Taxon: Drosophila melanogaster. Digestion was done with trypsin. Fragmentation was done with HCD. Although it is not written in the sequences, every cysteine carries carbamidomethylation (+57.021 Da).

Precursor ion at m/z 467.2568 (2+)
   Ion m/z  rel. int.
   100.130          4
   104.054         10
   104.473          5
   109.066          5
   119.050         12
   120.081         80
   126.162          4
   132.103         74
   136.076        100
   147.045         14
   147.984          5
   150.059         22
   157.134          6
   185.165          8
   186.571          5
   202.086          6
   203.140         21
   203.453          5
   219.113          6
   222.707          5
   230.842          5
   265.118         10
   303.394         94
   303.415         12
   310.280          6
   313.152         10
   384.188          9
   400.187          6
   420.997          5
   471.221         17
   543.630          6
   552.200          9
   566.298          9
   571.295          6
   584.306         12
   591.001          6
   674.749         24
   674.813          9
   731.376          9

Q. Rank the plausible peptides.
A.
1. SPSQALFAL: 0.99

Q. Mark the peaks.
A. 132.103 = y1, 203.140 = y2, 400.187 = b4, 471.221 = b5, 584.306 = b6, 731.376 = b7, 566.298 = b6-H2O, 313.152 = int PSQ, 384.188 = int PSQA, 120.081 = F immonium

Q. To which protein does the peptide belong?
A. Small ribosomal subunit protein mS39 (Ptcd3, A1Z9A8), residues 602 to 610.

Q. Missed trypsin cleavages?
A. There are none.

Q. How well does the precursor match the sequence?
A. The expected m/z is 467.2556, making the error +2.5 ppm.

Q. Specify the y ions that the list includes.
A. y1 and y2.